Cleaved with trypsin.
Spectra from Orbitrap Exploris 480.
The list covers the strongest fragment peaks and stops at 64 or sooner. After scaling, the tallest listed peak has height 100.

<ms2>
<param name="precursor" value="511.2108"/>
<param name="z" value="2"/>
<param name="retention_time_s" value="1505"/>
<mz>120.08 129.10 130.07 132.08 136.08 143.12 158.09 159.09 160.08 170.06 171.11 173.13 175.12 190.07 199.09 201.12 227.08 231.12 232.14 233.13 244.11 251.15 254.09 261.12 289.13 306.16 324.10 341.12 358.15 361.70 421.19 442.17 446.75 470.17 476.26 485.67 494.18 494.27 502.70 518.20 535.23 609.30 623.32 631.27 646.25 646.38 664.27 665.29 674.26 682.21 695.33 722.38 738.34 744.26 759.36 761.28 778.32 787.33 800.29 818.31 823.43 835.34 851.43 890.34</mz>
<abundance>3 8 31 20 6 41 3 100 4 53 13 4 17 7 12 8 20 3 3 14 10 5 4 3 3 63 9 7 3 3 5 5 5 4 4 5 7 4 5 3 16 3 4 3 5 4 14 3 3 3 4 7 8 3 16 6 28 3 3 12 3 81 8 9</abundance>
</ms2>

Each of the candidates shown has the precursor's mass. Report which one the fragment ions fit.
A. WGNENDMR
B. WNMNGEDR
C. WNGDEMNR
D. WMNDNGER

Answer: A, WGNENDMR. Matched b and y ion counts: 9 for A, 2 for B, 4 for C and 2 for D.

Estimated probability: 99%
Fragment matches: immonium W 159.09; y7 835.34; y2 306.16; y6 778.32; y1 175.12; y4 535.23; y5 664.27; y7-NH3 818.31; b2 244.11; b3-NH3 341.12; y3 421.19; precursor-NH3 2+ 502.70; b4-NH3 470.17; y2-NH3 289.13; y1-NH3 158.09; b3 358.15; y4-NH3 518.20